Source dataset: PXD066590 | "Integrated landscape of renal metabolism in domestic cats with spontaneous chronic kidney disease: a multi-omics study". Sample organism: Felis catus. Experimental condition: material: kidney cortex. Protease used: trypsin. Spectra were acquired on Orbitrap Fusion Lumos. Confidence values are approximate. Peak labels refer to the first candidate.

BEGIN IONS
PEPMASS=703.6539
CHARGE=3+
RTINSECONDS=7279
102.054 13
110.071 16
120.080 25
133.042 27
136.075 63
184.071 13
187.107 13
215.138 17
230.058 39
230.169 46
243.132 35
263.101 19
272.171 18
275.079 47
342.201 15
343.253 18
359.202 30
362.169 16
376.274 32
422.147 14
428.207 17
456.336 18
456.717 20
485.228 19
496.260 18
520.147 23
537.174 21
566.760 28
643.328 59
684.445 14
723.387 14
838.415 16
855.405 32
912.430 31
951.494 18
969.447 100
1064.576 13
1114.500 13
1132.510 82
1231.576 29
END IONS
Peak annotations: y_2 +PR (272.171); y_3 +S (359.202); y_4 +H (496.260); y_5 +F (643.328); y_7 +PD (855.405); y_7^2 (428.207); y_8 +G (912.430); y_8^2 (456.717); y_9 +G (969.447); y_9^2 (485.228); y_10 +Y (1132.510); y_10^2 (566.760); y_11 +V (1231.576); b_2 +C[Carbamidomethyl]N (275.079); b_3 +F (422.147); b_4 +D (537.174); y_10-H2O (1114.500); b_4-NH3 (520.147); a_1 (133.042); int. LE-CO (215.138); int. LE (243.132); int. FD (263.101); int. VLE (342.201); int. FDV (362.169); imm(E) (102.054); imm(H) (110.071); imm(F) (120.080); imm(Y) (136.075)
Proposed sequence: C[Carbamidomethyl]NFDVLEVYGGPDFHSPR
Confidence: 99%
PTMs: carbamidomethylation on C1
Formula: C94H133N25O29S
Theoretical neutral mass: 2107.9422 Da
Intensity explained: 77%
Cleavages seen: 12 of 17
Protein: Cubilin (CUBN, A0ABI7YTC7)
Protein's organism: Felis catus
Measured neutral mass: 2107.940 Da
Residues whose order the peaks leave open: C1-N2, V5-E7, P12-D13, P17-R18